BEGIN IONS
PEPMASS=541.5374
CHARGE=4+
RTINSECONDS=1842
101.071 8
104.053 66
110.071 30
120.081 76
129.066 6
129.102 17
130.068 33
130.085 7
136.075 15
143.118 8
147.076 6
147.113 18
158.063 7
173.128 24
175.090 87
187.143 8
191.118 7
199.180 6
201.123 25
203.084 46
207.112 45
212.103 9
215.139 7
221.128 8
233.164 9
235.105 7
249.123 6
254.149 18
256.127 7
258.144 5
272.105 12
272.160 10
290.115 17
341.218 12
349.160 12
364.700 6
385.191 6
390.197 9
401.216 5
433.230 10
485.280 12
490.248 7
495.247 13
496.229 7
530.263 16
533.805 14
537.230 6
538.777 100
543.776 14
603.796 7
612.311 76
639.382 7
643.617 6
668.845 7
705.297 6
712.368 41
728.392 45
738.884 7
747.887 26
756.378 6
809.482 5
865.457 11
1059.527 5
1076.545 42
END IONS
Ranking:
1) HHIIGQYVVGEGLVQNTGNK (0.55)
2) none of these (0.45)
Annotated peaks: 101.071 (imm Q), 110.071 (imm H), 129.102 (y1-H2O), 130.085 (y1-NH3), 136.075 (imm Y), 147.113 (y1), 401.216 (y4-H2O), 1059.527 (y10)

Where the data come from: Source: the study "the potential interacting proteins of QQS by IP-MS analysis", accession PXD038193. Organism of origin: Arabidopsis thaliana. The protease here was trypsin. Run on LTQ, fragmented with HCD.